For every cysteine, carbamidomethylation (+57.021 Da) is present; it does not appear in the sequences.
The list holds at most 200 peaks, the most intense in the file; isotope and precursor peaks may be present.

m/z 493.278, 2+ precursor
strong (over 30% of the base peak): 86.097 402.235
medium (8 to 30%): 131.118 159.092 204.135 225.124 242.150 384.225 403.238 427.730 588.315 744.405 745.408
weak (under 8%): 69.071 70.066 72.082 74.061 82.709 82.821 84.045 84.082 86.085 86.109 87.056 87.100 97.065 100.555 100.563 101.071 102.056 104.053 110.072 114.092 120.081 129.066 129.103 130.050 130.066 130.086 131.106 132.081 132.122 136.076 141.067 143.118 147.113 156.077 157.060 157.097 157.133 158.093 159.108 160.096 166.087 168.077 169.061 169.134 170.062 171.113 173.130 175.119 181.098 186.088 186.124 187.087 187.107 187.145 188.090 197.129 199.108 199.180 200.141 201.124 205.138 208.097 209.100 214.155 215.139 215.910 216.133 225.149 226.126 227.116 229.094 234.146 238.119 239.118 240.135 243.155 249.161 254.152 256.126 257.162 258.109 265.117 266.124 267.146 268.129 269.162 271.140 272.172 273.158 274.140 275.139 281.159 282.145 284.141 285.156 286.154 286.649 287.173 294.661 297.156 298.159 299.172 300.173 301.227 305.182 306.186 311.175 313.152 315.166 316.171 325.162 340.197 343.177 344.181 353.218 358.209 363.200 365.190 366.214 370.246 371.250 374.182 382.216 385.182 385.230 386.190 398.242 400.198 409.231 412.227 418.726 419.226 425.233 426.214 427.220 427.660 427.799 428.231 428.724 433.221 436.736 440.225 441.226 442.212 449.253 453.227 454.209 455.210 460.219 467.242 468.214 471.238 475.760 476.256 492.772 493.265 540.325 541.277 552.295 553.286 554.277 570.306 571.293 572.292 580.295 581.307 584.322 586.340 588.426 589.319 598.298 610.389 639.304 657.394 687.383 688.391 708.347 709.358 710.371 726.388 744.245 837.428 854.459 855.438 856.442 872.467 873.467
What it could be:
* IQGVWPTGK	0.99
Modifications: none
Molecular formula: C46H72N12O12
Intensity explained: 78%
Bond coverage: 8 of 8
Organism: Segatella baroniae
Peptide ends: one end was not made by the enzyme
Fragment ions: 70.066 is imm. P, 72.082 is imm. V, 74.061 is imm. T, 84.045 is imm. Q-NH3, 84.082 is imm. K-NH3, 86.097 is imm. L/I, 87.100 is imm. L/I M+1, 101.071 is imm. Q, 129.103 is y1-H2O, 130.086 is y1-NH3, 147.113 is y1, 157.097 is int. GV, 158.093 is int. QG-CO, 159.092 is imm. W, 160.096 is imm. W M+1, 171.113 is int. PT-CO, 181.098 is int. PT-H2O, 186.088 is int. QG, 186.124 is y2-H2O, 187.107 is y2-NH3, 199.108 is int. PT, 204.135 is y2, 205.138 is y2 M+1, 214.155 is a2, 225.124 is b2-NH3, 226.126 is b2-NH3 M+1, 242.150 is b2, 243.155 is b2 M+1, 281.159 is b3-H2O, 282.145 is b3-NH3, 284.141 is int. WP, 285.156 is int. QGV, 286.154 is int. VW, 287.173 is y3-H2O, 294.661 is y5(2+), 299.172 is b3, 300.173 is b3 M+1, 305.182 is y3, 306.186 is y3 M+1, 343.177 is int. GVW, 344.181 is int. GVW M+1, 370.246 is a4, 371.250 is a4 M+1, 384.225 is y4-H2O, 385.230 is y4-H2O M+1, 398.242 is b4, 402.235 is y4, 403.238 is y4 M+1, 427.730 is y8-H2O(2+), 428.231 is y8-H2O(2+) M+1, 436.736 is y8(2+), 442.212 is int. WPTG, 471.238 is int. QGVW, 570.306 is y5-H2O, 571.293 is y5-NH3, 572.292 is y5-NH3 M+1, 584.322 is b5, 588.315 is y5, 589.319 is y5 M+1, 687.383 is y6, 688.391 is y6 M+1, 726.388 is y7-H2O, 744.405 is y7, 745.408 is y7 M+1, 854.459 is y8-H2O, 855.438 is y8-NH3, 856.442 is y8-NH3 M+1, 872.467 is y8, 873.467 is y8 M+1

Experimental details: Organism of origin: Segatella baroniae B14. Sample conditions: strain: B14; material: cells; medium: M2-B. For digestion, trypsin was used. The spectra come from Q Exactive HF, and fragmentation was by HCD.